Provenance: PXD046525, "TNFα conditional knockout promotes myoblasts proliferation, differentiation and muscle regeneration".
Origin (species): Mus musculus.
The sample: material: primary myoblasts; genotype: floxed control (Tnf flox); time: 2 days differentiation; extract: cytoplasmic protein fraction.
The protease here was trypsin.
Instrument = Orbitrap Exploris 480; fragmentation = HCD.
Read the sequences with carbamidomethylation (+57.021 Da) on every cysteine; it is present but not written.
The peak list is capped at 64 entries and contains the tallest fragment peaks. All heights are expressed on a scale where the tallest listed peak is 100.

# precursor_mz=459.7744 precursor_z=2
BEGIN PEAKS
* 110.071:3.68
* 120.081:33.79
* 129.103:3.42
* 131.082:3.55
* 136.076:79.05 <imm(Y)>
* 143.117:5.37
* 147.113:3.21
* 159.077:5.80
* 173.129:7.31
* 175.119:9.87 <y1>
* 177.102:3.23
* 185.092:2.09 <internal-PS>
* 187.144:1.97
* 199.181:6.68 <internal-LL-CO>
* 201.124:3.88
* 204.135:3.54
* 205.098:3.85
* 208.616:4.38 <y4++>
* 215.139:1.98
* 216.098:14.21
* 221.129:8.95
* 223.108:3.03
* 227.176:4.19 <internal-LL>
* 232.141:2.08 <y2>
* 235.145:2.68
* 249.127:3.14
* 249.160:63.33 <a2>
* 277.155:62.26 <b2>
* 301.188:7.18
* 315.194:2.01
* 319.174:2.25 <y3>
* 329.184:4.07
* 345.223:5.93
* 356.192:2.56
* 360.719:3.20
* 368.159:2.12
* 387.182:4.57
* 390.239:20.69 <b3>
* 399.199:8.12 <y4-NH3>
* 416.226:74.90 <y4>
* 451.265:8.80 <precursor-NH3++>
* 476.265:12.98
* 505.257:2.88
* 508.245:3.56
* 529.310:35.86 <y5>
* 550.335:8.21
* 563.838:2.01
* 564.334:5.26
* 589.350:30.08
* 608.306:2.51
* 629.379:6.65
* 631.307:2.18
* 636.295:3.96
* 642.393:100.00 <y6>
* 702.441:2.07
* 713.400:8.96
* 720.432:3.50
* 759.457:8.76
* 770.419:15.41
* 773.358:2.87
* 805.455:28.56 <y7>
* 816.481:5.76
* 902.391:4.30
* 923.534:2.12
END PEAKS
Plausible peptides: {"IYLLPSGR": 0.99}
Formula: C43H71N11O11
Error: +0.9 ppm
Bond coverage: 7 of 7
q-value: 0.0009
Species: Mus musculus
Neutral mass: 917.534 Da
Stretches of unproven order: none